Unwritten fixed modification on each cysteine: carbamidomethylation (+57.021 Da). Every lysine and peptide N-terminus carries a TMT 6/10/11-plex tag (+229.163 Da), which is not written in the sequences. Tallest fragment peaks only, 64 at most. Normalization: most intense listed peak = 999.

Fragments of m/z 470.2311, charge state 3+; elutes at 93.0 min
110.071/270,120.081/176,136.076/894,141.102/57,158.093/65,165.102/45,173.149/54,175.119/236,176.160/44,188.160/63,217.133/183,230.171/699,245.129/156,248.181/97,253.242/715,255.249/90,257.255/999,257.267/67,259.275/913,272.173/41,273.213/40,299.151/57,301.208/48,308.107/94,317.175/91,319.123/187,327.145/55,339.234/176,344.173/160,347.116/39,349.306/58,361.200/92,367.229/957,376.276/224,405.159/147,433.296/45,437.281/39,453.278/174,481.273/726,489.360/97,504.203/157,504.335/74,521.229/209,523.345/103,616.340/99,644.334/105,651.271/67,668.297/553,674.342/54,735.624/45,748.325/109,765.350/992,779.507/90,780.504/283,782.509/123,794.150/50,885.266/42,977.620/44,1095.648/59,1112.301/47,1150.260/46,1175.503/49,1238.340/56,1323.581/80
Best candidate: HNYPFCWR
Probability: 99%
Modifications: only the fixed ones | Elemental formula: C63[13C]4H90N17[15N]O14S | Theoretical neutral mass: 1407.6709 Da | Backbone bonds with an ion: 7 of 7 | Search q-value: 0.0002 | Protein match: Isoleucine--tRNA ligase, cytoplasmic (MGAL_10B019699, A0A8B6DZ60) | Location: 396-403 | Protein's organism: Mytilus galloprovincialis | Measured neutral mass: 1407.671 Da | Stretches of unproven order: none
Peak labels: 175.119 [y1] | 361.200 [y2] | 521.229 [y3] | 668.297 [y4] | 765.350 [y5] | 367.229 [b1] | 481.273 [b2] | 644.334 [b3] | 158.093 [y1-NH3] | 344.173 [y2-NH3] | 504.203 [y3-NH3] | 651.271 [y4-NH3] | 748.325 [y5-NH3] | 339.234 [a1] | 453.278 [a2] | 616.340 [a3] | 217.133 [internal PF-CO] | 245.129 [internal PF] | 308.107 [internal FC] | 319.123 [internal CW-CO] | 347.116 [internal CW] | 405.159 [internal PFC] | 110.071 [H immonium] | 120.081 [F immonium] | 136.076 [Y immonium] | 230.171 [cleaved tag]

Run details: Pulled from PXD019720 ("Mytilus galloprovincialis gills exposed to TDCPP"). Sample from Mytilus galloprovincialis. The sample was digested using trypsin. What were the spectra measured on? LTQ Orbitrap Elite.